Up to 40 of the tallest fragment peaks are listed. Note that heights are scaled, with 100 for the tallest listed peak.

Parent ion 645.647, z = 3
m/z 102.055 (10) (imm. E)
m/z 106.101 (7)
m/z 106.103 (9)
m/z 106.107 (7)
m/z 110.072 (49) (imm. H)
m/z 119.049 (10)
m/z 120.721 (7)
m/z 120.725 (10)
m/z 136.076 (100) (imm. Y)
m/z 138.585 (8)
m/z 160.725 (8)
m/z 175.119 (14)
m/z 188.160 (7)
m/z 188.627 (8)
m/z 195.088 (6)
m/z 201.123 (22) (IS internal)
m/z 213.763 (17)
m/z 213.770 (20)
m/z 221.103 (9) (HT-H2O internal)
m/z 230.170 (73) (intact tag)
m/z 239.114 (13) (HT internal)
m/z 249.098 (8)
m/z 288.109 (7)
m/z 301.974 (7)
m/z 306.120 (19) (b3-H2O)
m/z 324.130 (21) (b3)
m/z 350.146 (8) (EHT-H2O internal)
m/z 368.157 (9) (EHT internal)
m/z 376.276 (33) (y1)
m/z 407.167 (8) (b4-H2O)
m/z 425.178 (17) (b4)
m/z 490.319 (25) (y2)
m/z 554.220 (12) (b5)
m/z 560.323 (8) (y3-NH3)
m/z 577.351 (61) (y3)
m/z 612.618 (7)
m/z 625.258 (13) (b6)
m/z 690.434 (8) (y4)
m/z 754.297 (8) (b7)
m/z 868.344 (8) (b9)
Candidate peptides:
#1 GEHTEAEGGVYDISNK(tmt) (prob. 0.99)
PTMs: a TMT 6/10/11-plex tag on K16
Elemental formula: C79[13C]4H128N21[15N]O31
Bonds covered: 10 of 15
From protein: Arginine kinase 1 (Argk1, P48610)
Observed mass: 1933.919 Da

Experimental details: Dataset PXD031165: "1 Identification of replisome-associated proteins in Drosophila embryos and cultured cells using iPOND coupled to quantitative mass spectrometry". Taxon: Drosophila melanogaster. The sample: material: whole embryos; time: 3-5 h after egg laying (post-MZT); extract: iPOND streptavidin pull-down of EdU-labelled nascent chromatin; multiplexed conditions: EdU pulse and thymidine chase replicates. Proteins were subjected to digestion with trypsin. Fragmentation technique: HCD.